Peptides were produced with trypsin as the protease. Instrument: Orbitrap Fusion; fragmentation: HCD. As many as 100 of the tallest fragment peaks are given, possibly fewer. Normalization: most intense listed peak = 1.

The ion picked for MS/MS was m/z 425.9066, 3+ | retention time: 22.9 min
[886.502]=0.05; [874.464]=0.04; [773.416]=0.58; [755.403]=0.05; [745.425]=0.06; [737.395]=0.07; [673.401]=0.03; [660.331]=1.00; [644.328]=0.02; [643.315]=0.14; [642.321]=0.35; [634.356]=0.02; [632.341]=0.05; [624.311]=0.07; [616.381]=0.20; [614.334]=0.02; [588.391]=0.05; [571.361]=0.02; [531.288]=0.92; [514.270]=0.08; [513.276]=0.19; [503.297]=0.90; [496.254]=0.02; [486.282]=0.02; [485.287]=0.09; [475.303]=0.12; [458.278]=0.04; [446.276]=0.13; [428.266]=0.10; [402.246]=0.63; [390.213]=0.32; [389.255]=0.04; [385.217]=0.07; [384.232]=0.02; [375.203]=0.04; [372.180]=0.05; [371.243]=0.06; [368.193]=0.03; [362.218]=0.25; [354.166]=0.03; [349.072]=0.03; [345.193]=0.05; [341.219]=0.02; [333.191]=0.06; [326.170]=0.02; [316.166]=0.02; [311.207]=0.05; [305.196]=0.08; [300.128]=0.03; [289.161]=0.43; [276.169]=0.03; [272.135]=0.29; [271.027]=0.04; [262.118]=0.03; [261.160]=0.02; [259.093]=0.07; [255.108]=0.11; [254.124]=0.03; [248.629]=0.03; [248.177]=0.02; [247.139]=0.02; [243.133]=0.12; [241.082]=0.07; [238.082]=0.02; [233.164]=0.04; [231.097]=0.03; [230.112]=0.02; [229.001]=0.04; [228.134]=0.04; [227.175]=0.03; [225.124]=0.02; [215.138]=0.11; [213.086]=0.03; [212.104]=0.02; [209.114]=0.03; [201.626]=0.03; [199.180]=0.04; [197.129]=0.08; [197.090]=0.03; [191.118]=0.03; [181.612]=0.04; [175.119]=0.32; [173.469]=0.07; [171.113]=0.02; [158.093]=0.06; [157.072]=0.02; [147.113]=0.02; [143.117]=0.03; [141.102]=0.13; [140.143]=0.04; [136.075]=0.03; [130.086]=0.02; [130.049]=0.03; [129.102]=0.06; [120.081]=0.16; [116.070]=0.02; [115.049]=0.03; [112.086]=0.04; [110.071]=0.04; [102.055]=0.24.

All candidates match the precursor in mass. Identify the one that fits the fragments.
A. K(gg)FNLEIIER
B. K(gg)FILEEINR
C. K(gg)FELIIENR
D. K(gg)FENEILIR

Answer: B

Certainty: 0.99
Assigned peaks: y(1) (175.119) | y(2) (289.161) | y(3) (402.246) | y(3)(2+) (201.626) | y(4) (531.288) | y(5) (660.331) | y(6) (773.416) | y(7) (886.502) | y(8)(3+) (345.193) | b(2) (390.213) | b(3) (503.297) | b(4) (616.381) | b(5) (745.425) | b(6) (874.464) | y(1)-NH3 (158.093) | y(2)-NH3 (272.135) | y(3)-H2O (384.232) | y(3)-NH3 (385.217) | y(4)-H2O (513.276) | y(5)-H2O (642.321) | y(6)-H2O (755.403) | b(3)-H2O (485.287) | a(2) (362.218) | a(3) (475.303) | IL-CO internal (199.180) | LE-CO internal (215.138) | LE-H2O internal (225.124) | IL internal (227.175) | IN internal (228.134) | EE-CO internal (231.097) | FI-CO internal (233.164) | EE-H2O internal (241.082) | LE internal (243.133) | EE internal (259.093) | FI internal (261.160) | immonium E (102.055) | immonium R-NH3 (112.086) | immonium F (120.081)